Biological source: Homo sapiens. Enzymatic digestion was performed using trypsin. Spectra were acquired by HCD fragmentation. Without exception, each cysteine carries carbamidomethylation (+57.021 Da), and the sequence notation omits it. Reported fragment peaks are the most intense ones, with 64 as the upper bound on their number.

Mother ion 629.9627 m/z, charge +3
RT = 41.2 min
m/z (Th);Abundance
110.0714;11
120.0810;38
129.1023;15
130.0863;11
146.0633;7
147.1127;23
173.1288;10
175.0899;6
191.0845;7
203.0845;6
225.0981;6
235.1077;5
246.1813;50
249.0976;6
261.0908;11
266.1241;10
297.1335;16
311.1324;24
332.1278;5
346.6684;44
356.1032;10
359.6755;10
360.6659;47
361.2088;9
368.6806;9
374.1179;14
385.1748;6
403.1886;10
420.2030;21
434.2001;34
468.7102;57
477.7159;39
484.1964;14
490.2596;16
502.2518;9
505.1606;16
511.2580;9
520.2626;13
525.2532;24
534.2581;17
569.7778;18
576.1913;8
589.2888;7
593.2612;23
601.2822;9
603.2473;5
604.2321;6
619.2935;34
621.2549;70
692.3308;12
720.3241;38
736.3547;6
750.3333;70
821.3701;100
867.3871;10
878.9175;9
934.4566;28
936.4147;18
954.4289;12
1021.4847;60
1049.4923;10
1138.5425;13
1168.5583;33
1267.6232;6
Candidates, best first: {"MSHQHVFSLAMEEDVK": "confident"}
Modifications: none; Calculated mass: 1886.8655 Da; Precursor error: +0.4 ppm; Protein: Zinc finger protein 704 (ZNF704, Q6ZNC4); Protein positions: 18-33; Species: Homo sapiens; Precursor neutral mass: 1886.866 Da; Stretches of unproven order: S2-Q4
What each peak is: 821.3701 is y7; 621.2549 is b5; 750.3333 is y6; 1021.4847 is y9; 468.7102 is b8-18^2+; 246.1813 is y2; 360.6659 is b6^2+; 477.7159 is b8^2+; 120.0810 is F immonium; 720.3241 is b6; 434.2001 is b7^2+; 619.2935 is y5; 1168.5583 is y10; 934.4566 is y8; 311.1324 is b5^2+; 525.2532 is b9-18^2+; 147.1127 is y1; 593.2612 is a5; 569.7778 is b10^2+; 936.4147 is b8-18; 534.2581 is b9^2+; 505.1606 is internal MEED; 129.1023 is y1-18; 484.1964 is b4; 374.1179 is internal EED; 1138.5425 is b10; 954.4289 is b8; 692.3308 is a6; 110.0714 is H immonium; 130.0863 is y1-17; 261.0908 is internal ME; 266.1241 is internal HQ; 867.3871 is b7; 1049.4923 is b9-18; 361.2088 is y3; 601.2822 is y5-18; 502.2518 is internal HQHV; 878.9175 is y15^2+; 191.0845 is a2; 203.0845 is internal AM; 175.0899 is internal AM-28; 604.2321 is b5-17; 1267.6232 is y11; 225.0981 is internal SH; 603.2473 is b5-18; 332.1278 is internal AME; 235.1077 is internal FS